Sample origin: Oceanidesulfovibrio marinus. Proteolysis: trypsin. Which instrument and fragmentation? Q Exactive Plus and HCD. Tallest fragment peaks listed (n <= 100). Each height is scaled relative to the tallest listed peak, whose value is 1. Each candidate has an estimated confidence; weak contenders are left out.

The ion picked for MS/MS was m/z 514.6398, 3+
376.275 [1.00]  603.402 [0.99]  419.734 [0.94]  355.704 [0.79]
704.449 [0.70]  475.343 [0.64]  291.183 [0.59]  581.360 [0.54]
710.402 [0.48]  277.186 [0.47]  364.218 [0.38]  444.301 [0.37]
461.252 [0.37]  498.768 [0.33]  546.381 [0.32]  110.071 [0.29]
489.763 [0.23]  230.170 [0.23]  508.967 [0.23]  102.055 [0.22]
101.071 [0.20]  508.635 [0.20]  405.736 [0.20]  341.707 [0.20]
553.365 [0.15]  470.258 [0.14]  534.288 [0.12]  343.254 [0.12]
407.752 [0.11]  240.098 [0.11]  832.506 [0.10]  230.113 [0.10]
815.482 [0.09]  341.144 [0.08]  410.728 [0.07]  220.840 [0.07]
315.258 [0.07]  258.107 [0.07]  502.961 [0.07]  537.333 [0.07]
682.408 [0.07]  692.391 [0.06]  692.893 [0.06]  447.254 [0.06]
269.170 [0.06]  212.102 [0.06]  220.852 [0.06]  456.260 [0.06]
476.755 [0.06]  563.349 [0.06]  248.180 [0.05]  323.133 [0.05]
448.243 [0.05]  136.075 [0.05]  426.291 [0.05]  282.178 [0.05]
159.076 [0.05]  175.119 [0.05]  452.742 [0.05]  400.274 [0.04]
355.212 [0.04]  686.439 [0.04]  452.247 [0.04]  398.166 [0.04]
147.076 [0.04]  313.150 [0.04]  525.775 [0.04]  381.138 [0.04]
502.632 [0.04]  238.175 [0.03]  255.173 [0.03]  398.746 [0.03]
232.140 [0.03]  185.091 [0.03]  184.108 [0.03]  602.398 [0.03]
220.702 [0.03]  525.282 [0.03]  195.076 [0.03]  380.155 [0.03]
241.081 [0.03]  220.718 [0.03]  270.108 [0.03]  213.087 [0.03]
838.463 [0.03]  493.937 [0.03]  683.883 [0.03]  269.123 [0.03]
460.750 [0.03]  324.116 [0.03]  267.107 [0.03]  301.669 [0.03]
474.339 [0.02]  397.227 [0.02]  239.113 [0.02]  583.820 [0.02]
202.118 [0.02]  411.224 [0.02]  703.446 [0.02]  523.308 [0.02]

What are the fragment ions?
y1 (376.275) | y2 (475.343) | y2++ (238.175) | y3 (546.381) | y4 (603.402) | y5 (704.449) | y6 (832.506) | b1 (343.254) | b2 (444.301) | b3 (581.360) | b3++ (291.183) | b4 (710.402) | b4++ (355.704) | b5 (838.463) | b5++ (419.734) | b6++ (470.258) | b7++ (498.768) | b8++ (534.288) | b9++ (583.820) | y5-H2O (686.439) | y6-NH3 (815.482) | y6-H2O++ (407.752) | b2-H2O (426.291) | b3-H2O (563.349) | b3-H2O++ (282.178) | b4-H2O (692.391) | b5-H2O++ (410.728) | b5-NH3++ (411.224) | b6-H2O++ (461.252) | b7-H2O++ (489.763) | b8-H2O++ (525.282) | b8-NH3++ (525.775) | a1 (315.258) | a3 (553.365) | a4 (682.408) | parent-H2O+++ (508.635) | parent-NH3+++ (508.967) | int TG (159.076) | int QT-CO (202.118) | int QT-H2O (212.102) | int QT (230.113) | int TH (239.113) | int EQ-H2O (240.098) | int EQ (258.107) | int HE (267.107) | imm(Q) (101.071) | imm(E) (102.055) | imm(H) (110.071) | tag ion (230.170)

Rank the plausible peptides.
{"[TMT6plex]-ITHEQTGAVK[TMT6plex]": "99%"}

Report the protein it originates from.
Glycosyltransferase family 2 protein (DQK91_07770, A0A6P1ZHG8), residues 128 to 137.

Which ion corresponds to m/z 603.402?
The ion y4 gives the peak at m/z 603.402; it corresponds to the last 4 residues (GAVK), charge 1+.

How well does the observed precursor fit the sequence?
The theoretical value, m/z 514.6399, yields a relative error of -0.2 ppm.